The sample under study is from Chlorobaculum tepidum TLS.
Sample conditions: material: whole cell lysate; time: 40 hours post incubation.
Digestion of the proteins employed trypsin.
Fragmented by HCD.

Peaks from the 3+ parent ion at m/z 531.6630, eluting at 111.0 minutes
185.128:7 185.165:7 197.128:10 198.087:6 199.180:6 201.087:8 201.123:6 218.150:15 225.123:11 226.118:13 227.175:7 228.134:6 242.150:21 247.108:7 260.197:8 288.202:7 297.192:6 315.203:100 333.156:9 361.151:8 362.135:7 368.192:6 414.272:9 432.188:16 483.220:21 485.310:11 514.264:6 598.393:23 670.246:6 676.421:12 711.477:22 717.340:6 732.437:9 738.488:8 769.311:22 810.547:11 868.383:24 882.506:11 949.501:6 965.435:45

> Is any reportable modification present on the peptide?
Negative.

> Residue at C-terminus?
That is lysine (K).

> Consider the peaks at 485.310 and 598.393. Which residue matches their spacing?
The gap comes to 113.083. The residue that fits is leucine or isoleucine (L/I), residue mass 113.084.

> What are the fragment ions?
int LA = 185.128; int VP = 197.128; int IL-CO = 199.180; int EA = 201.087; y2-NH3 = 201.123; y2 = 218.150; b2-NH3 = 225.123; int IL = 227.175; b2 = 242.150; y3-H2O = 297.192; y3 = 315.203; y4 = 414.272; y5 = 485.310; y6 = 598.393; y13²⁺ = 676.421; y7 = 711.477; y8 = 810.547; b8 = 882.506

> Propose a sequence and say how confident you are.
{"LQEAVNKVILAVPAK": "99%"}

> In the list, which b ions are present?
b2 and b8.

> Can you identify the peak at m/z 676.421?
At m/z 676.421 the ion is y13²⁺, which denotes the last 13 residues (EAVNKVILAVPAK), charge 2+.

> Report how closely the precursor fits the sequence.
The calculated value is m/z 531.6627, and the resulting error is +0.7 ppm.